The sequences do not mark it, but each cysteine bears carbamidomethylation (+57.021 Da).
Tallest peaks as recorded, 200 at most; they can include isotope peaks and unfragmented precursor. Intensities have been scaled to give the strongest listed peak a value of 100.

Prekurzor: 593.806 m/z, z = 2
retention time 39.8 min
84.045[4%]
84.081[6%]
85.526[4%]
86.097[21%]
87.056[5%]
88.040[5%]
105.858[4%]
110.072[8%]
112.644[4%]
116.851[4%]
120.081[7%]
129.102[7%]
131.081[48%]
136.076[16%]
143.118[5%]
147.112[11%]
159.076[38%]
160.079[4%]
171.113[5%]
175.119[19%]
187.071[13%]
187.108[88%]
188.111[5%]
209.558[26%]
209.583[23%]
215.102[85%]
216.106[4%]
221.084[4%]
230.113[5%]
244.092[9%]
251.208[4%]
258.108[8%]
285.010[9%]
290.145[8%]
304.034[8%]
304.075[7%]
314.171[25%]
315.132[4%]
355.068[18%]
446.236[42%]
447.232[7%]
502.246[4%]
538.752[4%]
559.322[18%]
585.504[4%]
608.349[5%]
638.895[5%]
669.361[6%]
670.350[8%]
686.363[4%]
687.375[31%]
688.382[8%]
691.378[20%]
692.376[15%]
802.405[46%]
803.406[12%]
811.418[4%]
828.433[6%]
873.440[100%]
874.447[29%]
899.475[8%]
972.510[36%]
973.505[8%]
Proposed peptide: DVVADQLGVDR - very high, 99%
Molecular formula: C49H83N15O19
Bond coverage: 8 of 10
Protein's organism: Toxoplasma gondii
Stretches of unproven order: D1-V2, G8-V9
Assignments:
imm Q-NH3: 84.045
imm L/I: 86.097
a1: 88.040
int VA-CO: 143.118
int VA: 171.113
y1: 175.119
int AD: 187.071
a2: 187.108
a2 isotope: 188.111
b2: 215.102
b2 isotope: 216.106
int DQ: 244.092
y2: 290.145
b3: 314.171
int ADQ: 315.132
y4: 446.236
y5: 559.322
y6-H2O: 669.361
y6-NH3: 670.350
y6: 687.375
y6 isotope: 688.382
y7: 802.405
y7 isotope: 803.406
y8: 873.440
y8 isotope: 874.447
y9: 972.510
y9 isotope: 973.505
Probably co-isolated: SAADAEGYLAHPVNAYK (3+, m/z 592.96): y1 147.112, b2 159.076, b3 230.113, y6 691.378, y7 828.433, y8 899.475

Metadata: The sample originates from Toxoplasma gondii. Enzyme used for proteolysis: trypsin. Instrument of acquisition: Q Exactive HF.